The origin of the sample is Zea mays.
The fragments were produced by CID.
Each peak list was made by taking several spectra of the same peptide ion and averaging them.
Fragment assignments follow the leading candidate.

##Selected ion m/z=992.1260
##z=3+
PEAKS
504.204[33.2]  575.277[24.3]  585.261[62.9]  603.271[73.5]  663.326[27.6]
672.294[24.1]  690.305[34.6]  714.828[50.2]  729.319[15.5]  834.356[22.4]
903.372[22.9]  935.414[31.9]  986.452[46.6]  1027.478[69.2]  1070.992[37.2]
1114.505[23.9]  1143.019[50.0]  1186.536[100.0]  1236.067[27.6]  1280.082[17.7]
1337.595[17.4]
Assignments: 714.828 y_13 2+, 1027.478 y_20 2+, 1070.992 y_21 2+, 1114.505 y_22 2+, 1143.019 y_23 2+, 1186.536 y_24 2+, 1236.067 y_25 2+, 935.414 y_28 3+, 504.204 b_5, 603.271 b_6, 690.305 b_7, 834.356 b_9, 585.261 b_6-H2O, 672.294 b_7-H2O, 729.319 b_8-H2O, 903.372 b_10-H2O, 575.277 a_6
Call: AVMDSVSGSSPSALDAAPGSGVEFWHGAER
Posterior probability: 0.90
Elemental formula: C127H192N36O45S